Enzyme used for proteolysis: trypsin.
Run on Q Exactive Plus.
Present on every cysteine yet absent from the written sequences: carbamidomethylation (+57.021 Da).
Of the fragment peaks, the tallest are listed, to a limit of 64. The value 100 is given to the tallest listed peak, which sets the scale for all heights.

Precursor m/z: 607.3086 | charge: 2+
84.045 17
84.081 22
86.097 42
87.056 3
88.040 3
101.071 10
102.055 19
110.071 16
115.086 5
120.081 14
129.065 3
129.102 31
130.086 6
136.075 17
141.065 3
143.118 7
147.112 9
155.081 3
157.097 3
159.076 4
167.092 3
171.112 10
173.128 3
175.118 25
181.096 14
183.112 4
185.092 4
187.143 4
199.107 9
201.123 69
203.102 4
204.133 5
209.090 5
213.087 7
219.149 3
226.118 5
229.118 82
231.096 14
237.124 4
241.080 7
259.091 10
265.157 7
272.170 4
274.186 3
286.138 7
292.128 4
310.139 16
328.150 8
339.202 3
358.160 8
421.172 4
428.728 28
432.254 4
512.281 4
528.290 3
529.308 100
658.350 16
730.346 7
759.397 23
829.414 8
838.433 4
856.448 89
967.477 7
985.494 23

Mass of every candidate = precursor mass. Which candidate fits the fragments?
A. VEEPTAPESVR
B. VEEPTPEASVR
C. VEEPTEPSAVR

Answer: C, VEEPTEPSAVR. The b and y ions that match come to 9 for A, 10 for B and 12 for C.

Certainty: very high, 99%
Peak labels: 175.118 [y1], 274.186 [y2], 432.254 [y4], 529.308 [y5], 265.157 [y5++], 658.350 [y6], 759.397 [y7], 856.448 [y8], 428.728 [y8++], 985.494 [y9], 229.118 [b2], 358.160 [b3], 512.281 [y5-NH3], 838.433 [y8-H2O], 967.477 [y9-H2O], 201.123 [a2], 141.065 [SA-H2O internal], 143.118 [AV-CO internal], 157.097 [PS-CO internal], 159.076 [SA internal], 171.112 [AV internal], 181.096 [PT-H2O internal], 185.092 [PS internal], 199.107 [PT internal], 203.102 [TE-CO internal], 213.087 [TE-H2O internal], 231.096 [TE internal], 241.080 [EE-H2O internal], 259.091 [EE internal], 310.139 [EPT-H2O internal], 328.150 [EPT internal], 84.045 [immonium E-H2O], 102.055 [immonium E]